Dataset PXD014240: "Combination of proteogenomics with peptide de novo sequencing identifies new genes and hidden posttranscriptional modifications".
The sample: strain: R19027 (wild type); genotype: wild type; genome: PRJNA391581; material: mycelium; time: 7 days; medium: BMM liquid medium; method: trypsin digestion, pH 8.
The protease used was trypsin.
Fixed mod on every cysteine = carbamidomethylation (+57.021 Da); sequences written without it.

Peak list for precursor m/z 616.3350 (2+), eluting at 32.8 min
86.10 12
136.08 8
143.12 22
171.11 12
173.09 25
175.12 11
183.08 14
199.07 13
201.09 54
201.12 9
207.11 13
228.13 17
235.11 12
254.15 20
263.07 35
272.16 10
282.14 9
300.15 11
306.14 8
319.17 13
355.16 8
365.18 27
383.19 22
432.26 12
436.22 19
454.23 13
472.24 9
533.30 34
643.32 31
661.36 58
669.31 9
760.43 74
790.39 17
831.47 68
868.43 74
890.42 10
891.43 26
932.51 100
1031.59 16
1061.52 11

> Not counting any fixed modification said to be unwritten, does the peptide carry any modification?
No modification to report.

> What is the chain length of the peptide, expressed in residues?
Peptide length = 12 residues.

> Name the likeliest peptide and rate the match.
EAVTAVQTLSGR (confidence 99%)

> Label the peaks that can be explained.
175.12 -> y1, 319.17 -> y3, 432.26 -> y4, 533.30 -> y5, 661.36 -> y6, 760.43 -> y7, 831.47 -> y8, 932.51 -> y9, 1031.59 -> y10, 201.09 -> b2, 300.15 -> b3, 472.24 -> b5, 183.08 -> b2-18, 282.14 -> b3-18, 383.19 -> b4-18, 454.23 -> b5-18, 173.09 -> a2, 272.16 -> a3, 143.12 -> internal AV-28, 171.11 -> internal AV, 201.12 -> internal VT, 228.13 -> internal VQ, 86.10 -> imm. L/I

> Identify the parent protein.
EF-hand domain-containing protein (SMACR_12786, A0A8S8ZSC3), residues 26 to 37.